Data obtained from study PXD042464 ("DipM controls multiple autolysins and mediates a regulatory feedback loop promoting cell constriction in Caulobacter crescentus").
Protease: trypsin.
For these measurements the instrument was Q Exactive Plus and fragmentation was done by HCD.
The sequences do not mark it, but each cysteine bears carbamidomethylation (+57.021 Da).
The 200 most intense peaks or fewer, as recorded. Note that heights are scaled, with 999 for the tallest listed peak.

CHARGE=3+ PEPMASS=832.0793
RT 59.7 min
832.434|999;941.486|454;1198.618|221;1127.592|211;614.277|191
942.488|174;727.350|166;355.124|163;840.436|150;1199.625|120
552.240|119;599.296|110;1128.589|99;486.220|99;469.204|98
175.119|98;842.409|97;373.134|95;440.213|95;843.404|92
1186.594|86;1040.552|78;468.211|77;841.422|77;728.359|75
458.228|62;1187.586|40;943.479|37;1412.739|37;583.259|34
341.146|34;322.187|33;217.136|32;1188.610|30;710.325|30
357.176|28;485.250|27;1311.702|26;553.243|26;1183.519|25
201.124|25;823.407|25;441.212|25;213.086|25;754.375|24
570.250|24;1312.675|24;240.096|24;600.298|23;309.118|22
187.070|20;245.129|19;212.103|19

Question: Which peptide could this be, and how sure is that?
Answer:
#1 EGADIQPENQTLASVTIQNYFR, probability 99%

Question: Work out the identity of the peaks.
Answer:
175.12 → y1
187.07 → b2
201.12 → int. VT
240.10 → b3-H2O
322.19 → y2
341.15 → int. PEN
355.12 → b4-H2O
357.18 → int. DIQ
373.13 → b4
458.23 → a5
468.21 → b5-H2O
469.20 → int. QPEN
485.25 → y3
486.22 → b5
553.24 → int. QNYF
570.25 → int. PENQT
599.30 → y4
600.30 → y4 13C
614.28 → b6
710.33 → y5-NH3
727.35 → y5
728.36 → y5 13C
823.41 → y6-NH3
840.44 → y6
941.49 → y7
942.49 → y7 13C
1040.55 → y8
1127.59 → y9
1128.59 → y9 13C
1183.52 → b11
1198.62 → y10
1199.63 → y10 13C
1311.70 → y11
1412.74 → y12

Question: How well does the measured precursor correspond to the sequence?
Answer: Calculated m/z: 832.0785; error: +1.0 ppm.

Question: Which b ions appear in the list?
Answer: b2, b4, b5, b6 and b11.

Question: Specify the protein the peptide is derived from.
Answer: Protein translocase subunit SecA (secA, B8H392), residues 351 to 372.

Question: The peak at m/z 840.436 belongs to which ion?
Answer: m/z 840.436 is y6: the last 6 residues (IQNYFR), charge 1+.